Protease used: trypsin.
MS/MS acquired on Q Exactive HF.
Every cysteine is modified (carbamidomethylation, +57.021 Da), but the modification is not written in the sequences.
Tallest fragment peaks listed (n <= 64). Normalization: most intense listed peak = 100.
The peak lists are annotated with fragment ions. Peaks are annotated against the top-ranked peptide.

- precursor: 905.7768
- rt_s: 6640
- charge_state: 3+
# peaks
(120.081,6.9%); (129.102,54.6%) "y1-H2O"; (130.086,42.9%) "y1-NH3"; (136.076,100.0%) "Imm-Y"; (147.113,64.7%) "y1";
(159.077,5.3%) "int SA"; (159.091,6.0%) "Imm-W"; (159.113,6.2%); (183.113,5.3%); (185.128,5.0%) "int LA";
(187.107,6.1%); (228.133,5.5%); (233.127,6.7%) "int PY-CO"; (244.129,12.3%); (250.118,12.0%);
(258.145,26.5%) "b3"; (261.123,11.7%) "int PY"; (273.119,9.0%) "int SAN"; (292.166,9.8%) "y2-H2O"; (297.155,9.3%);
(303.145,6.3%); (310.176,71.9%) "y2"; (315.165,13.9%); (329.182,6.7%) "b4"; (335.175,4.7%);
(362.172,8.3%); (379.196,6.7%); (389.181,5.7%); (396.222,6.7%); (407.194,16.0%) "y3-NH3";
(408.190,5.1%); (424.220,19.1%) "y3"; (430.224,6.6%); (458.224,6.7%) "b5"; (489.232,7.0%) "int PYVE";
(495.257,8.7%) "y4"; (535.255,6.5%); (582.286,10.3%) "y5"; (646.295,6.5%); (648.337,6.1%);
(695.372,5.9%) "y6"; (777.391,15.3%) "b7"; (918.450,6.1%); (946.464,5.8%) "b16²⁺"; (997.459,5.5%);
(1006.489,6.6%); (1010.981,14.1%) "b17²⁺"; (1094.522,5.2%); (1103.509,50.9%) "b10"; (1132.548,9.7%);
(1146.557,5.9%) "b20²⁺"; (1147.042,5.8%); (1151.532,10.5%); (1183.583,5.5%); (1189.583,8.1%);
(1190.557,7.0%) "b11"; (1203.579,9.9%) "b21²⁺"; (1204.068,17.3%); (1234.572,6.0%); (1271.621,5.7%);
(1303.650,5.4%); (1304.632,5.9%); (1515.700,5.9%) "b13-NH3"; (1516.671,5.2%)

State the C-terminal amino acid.
Lysine (K).

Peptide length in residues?
23 residues.

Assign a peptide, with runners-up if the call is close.
SGLAEYRPNDSWRPYVEISANYK
Chance of being right: 99%

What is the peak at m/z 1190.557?
The signal at m/z 1190.557 is annotated b11: the first 11 residues (SGLAEYRPNDS), charge 1+.

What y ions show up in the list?
y1, y2, y3, y4, y5 and y6.